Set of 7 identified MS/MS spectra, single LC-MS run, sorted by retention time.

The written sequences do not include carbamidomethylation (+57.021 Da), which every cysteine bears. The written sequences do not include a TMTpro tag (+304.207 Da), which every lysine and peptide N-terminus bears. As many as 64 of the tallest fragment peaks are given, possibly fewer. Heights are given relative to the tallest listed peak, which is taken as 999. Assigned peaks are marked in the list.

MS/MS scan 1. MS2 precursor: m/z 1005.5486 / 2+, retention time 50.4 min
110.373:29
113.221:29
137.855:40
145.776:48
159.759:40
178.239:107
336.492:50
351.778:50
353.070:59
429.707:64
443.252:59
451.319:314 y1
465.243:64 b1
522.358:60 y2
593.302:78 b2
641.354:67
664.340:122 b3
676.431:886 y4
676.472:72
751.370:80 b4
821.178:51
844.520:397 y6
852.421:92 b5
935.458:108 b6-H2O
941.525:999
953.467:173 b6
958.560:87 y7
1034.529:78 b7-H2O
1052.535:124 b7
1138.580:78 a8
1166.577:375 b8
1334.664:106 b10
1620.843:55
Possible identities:
1. CQASTTVNPAPGAK [0.99]
Elemental formula: C73[13C]14H146N20[15N]4O27S

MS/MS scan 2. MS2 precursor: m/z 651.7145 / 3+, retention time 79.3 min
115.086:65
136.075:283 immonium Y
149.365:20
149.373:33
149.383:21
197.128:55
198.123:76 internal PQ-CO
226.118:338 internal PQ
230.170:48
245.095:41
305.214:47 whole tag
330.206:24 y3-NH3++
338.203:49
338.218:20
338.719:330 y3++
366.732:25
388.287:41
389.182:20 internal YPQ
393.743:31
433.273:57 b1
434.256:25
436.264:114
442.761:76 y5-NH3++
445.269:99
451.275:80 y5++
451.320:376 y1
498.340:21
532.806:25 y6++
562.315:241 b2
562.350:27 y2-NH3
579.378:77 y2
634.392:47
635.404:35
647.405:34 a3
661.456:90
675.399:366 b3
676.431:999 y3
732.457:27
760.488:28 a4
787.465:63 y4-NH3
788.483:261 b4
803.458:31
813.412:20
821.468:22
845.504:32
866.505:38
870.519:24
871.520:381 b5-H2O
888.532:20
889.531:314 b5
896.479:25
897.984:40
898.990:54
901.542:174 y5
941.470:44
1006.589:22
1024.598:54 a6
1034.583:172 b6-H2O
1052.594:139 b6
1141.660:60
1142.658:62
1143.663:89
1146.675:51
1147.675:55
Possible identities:
1. QELITYPQPQK [0.99]
Elemental formula: C77[13C]14H147N17[15N]4O25

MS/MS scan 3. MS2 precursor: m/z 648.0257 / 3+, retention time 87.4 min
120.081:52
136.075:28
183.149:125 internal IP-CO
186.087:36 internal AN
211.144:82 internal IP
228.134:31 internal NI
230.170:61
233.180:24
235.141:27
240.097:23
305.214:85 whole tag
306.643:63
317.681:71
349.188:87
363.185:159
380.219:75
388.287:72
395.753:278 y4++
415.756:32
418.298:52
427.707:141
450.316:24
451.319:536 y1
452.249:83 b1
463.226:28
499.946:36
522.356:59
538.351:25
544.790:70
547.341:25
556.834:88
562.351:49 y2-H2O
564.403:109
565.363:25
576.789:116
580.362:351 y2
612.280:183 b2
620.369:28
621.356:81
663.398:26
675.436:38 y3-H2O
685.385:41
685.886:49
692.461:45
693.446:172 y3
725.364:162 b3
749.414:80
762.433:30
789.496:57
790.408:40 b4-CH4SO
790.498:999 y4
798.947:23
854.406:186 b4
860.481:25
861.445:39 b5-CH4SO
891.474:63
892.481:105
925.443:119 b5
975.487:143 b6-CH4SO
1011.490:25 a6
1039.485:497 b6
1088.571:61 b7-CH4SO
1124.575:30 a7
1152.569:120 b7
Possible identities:
1. M[+15.9949]CLEANIPLEK [0.99]
Elemental formula: C72[13C]14H146N16[15N]4O25S2

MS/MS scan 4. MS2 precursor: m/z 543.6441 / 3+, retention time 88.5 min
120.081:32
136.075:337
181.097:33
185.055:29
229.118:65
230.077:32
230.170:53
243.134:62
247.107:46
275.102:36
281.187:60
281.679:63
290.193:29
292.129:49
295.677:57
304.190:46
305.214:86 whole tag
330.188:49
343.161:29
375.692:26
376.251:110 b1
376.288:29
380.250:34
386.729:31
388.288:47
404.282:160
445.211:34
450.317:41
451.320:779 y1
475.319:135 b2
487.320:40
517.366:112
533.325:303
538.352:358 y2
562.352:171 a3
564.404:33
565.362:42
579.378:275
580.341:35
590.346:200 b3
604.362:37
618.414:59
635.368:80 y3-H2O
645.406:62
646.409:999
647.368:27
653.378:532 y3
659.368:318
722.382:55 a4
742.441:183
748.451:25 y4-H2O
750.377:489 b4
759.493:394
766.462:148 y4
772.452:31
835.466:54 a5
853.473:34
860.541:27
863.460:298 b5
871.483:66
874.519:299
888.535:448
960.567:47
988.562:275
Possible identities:
1. AVDCLLDSK [0.99]
Elemental formula: C58[13C]14H123N13[15N]4O22S

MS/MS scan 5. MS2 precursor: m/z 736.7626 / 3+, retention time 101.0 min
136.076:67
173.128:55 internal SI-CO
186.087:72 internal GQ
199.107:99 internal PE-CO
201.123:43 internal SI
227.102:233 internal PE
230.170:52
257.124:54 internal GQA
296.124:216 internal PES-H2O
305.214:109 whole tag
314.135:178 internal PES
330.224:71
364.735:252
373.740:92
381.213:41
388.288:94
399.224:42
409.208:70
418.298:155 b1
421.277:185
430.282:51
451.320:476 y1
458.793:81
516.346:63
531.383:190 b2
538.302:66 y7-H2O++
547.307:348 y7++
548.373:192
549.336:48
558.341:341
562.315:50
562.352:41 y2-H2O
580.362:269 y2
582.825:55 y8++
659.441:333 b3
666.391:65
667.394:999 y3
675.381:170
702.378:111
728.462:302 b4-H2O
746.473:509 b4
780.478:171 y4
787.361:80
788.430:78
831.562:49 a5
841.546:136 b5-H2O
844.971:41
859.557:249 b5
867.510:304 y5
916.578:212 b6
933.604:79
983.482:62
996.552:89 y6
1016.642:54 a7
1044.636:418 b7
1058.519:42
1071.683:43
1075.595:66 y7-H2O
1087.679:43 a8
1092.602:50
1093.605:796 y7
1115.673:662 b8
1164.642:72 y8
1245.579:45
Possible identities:
1. LLQSIGQAPESISEK [0.99]
Elemental formula: C85[13C]14H168N20[15N]4O31

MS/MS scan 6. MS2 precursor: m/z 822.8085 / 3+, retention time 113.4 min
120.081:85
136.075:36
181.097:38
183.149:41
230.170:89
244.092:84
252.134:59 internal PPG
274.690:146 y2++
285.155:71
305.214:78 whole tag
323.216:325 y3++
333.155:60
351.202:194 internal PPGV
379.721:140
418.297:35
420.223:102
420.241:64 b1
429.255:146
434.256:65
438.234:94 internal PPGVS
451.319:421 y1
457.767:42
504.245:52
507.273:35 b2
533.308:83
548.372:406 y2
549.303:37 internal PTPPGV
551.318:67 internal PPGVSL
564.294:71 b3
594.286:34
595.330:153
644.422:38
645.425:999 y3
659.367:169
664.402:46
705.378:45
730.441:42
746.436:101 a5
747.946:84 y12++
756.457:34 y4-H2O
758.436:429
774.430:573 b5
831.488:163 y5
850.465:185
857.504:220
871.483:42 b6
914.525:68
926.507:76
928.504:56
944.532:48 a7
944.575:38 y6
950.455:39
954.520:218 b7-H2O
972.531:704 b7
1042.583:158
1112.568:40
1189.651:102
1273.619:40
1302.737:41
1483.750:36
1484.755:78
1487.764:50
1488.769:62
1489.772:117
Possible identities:
1. DSGPLPTPPGVSLLGEPPK [0.99]
Elemental formula: C100[13C]14H186N22[15N]4O33

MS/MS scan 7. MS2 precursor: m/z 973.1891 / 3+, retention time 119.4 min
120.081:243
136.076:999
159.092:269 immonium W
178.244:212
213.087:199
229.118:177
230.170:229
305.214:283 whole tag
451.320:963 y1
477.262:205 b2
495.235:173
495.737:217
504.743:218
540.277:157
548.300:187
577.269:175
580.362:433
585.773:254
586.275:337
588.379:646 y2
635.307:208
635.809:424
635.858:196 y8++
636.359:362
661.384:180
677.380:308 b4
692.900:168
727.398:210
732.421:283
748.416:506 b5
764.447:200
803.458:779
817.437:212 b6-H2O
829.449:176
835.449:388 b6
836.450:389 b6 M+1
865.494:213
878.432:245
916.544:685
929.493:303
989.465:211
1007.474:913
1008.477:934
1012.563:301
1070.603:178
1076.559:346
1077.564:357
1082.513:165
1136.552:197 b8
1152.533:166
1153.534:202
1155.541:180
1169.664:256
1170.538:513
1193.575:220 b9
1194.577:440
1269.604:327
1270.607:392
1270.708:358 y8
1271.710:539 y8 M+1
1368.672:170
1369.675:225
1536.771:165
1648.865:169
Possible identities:
1. GDSLASWDGILDLPEQNTIHK [0.99]
Elemental formula: C117[13C]14H207N29[15N]4O41

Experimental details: The sample derives from Homo sapiens. Recorded for this sample: strain: GSC456; material: glioblastoma stem cells; health: glioblastoma; fraction: 04. Proteins were digested with trypsin. The spectra come from Orbitrap Fusion Lumos, and fragmentation was by HCD.